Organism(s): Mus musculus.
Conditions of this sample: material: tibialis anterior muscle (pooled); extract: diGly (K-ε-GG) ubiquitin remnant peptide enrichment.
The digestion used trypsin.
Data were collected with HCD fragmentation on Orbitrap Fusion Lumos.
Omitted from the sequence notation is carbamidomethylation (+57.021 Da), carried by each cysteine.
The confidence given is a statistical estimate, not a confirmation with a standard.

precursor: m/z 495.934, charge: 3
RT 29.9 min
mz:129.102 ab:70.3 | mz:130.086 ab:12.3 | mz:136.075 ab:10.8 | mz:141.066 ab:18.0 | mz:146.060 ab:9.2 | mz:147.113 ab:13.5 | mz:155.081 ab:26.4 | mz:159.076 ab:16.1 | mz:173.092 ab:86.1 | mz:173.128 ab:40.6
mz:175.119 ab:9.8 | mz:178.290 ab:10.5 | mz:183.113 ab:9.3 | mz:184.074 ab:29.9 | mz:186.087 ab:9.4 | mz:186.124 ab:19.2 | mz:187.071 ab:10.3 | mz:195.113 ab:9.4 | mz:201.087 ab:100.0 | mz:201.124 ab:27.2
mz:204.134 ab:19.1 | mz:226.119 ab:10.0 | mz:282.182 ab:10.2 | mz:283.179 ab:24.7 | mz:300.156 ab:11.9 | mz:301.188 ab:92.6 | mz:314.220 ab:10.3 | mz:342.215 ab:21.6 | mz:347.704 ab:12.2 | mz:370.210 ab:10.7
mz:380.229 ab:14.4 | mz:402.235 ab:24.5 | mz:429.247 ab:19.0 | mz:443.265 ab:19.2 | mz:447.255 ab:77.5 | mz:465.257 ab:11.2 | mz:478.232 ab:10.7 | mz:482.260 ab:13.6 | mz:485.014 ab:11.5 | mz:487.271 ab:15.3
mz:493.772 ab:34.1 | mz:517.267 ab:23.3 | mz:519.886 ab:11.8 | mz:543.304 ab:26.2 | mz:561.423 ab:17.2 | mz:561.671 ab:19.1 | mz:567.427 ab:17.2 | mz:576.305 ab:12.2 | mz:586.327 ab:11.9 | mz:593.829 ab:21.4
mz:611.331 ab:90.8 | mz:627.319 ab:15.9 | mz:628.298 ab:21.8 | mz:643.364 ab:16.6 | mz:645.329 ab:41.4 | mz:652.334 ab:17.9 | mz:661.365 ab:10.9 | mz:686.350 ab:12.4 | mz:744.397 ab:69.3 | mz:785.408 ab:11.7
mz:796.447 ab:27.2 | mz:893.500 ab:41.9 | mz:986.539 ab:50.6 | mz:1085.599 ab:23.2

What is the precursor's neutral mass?
1484.780 Da, obtained as 3 × (m/z − 1.00728).

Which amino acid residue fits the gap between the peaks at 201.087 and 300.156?
The gap amounts to 99.069; the matching residue is valine (V) at residue mass 99.068.

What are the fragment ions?
129.102 [y1-H2O] | 130.086 [y1-NH3] | 147.113 [y1] | 155.081 [internal PG] | 173.092 [a2] | 173.128 [internal VT-CO] | 183.113 [internal VT-H2O] | 186.124 [y2-H2O] | 201.087 [b2] | 201.124 [internal VT] | 204.134 [y2] | 283.179 [y3-H2O] | 300.156 [b3] | 301.188 [y3] | 314.220 [internal VK[+114.0429]-CO] | 342.215 [internal VK[+114.0429]] | 402.235 [y4] | 429.247 [y11+++] | 443.265 [internal TVK[+114.0429]] | 482.260 [b5-H2O] | 493.772 [y8++] | 517.267 [y5] | 543.304 [y9++] | 593.829 [y10++] | 627.319 [y6-H2O] | 628.298 [y6-NH3] | 643.364 [y11++] | 645.329 [y6] | 744.397 [y7] | 986.539 [y8] | 1085.599 [y9]

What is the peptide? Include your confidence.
{"AEVTVK[+114.0429]VQDTPGK": "99%"}